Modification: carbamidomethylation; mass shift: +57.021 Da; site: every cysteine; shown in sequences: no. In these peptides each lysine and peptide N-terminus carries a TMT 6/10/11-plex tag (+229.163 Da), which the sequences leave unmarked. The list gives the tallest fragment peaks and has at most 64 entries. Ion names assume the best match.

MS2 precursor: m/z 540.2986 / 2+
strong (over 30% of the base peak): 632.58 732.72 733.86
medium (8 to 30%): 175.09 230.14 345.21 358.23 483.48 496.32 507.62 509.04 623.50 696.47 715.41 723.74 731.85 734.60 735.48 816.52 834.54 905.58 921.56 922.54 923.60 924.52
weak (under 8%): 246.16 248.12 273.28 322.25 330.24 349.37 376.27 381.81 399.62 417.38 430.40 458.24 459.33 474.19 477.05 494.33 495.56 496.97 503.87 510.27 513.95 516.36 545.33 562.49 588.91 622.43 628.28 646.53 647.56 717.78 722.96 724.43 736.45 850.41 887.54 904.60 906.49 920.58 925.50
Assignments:
  175.09 y1
  246.16 y2
  330.24 y3-NH3
  345.21 b1
  417.38 y4-NH3
  430.40 a2
  545.33 b3
  622.43 y6
  646.53 b4
  715.41 b5-H2O
  735.48 y7
  736.45 y7+i
  816.52 b6-H2O
  834.54 b6
  887.54 b7-H2O
  905.58 b7
  906.49 b7+i
Putative peptide: DLSTSTAR (prob. 99%)
Mods: only the fixed ones
Formula: C41[13C]4H79N12[15N]O17
Theoretical neutral mass: 1078.5821 Da
Error: +0.5 ppm
Matched intensity: 22%
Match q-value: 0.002
Neutral mass: 1078.583 Da
Order not fixed by the main ion series: S5-T6

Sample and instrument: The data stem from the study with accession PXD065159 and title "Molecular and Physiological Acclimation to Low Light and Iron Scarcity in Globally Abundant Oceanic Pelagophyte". Organism: Pelagomonas calceolata. Cell pellets lysed, proteins reduced, alkylated, trypsin digested, C18 desalted, TMT10plex labelled with pooled reference channels, five sets fractionated by high-pH C18 and analysed on an LTQ Orbitrap Velos. Sample conditions: strain: CCMP1756; material: cells; medium: Aquil synthetic seawater; mixed conditions: iron replete, deplete and resupply at high and low light, day and night, plus pooled reference; fraction: 3. Enzyme: trypsin. The spectra come from LTQ Orbitrap Velos, and fragmentation was by CID. Fragments were measured at unit resolution, so match them within 0.5 m/z.